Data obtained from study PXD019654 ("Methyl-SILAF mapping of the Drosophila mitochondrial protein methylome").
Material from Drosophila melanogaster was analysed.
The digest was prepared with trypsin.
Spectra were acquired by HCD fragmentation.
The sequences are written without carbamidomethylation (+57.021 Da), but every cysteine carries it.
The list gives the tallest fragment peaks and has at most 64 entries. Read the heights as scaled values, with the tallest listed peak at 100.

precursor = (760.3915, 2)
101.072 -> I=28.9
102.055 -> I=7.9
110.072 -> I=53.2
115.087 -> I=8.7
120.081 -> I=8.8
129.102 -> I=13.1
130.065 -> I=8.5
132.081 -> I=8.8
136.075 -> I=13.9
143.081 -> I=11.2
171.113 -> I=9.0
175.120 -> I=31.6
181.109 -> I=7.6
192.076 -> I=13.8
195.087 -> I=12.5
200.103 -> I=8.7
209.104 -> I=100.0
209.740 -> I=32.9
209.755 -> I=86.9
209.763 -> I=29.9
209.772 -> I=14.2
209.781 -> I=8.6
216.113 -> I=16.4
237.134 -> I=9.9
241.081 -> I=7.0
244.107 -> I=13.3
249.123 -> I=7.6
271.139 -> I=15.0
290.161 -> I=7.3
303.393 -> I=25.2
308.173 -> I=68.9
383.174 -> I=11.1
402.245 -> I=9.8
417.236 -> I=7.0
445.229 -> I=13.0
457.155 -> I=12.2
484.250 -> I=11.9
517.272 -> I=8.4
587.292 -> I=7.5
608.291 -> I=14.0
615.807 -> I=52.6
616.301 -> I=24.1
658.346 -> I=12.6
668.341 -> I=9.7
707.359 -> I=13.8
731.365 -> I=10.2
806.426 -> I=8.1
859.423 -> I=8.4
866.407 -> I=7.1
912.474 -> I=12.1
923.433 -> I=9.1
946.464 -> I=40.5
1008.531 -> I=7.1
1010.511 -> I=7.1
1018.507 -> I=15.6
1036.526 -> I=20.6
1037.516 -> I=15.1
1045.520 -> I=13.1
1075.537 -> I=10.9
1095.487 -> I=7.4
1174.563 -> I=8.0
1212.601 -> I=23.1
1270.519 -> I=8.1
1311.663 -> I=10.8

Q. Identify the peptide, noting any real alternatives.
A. AHVHYVVTEHGIAS
Posterior probability: 99%
Next best: none close

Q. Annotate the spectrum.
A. 102.055 is E immonium | 110.072 is H immonium | 136.075 is Y immonium | 171.113 is int GI | 181.109 is a2 | 195.087 is int HG | 209.104 is b2 | 237.134 is int HV | 290.161 is b3-H2O | 308.173 is b3 | 417.236 is a4 | 445.229 is b4 | 484.250 is y5 | 587.292 is b10++ | 608.291 is b5 | 615.807 is b11++ | 707.359 is b6 | 806.426 is b7 | 912.474 is y9 | 1018.507 is b9-H2O | 1036.526 is b9 | 1075.537 is y10 | 1212.601 is y11 | 1311.663 is y12

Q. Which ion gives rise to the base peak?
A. What appears at m/z 209.104 is b2, namely the first 2 residues (AH), charge 1+.

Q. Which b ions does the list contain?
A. b2, b3, b4, b5, b6, b7, b9, b10 and b11.

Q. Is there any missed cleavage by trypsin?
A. Count: 0.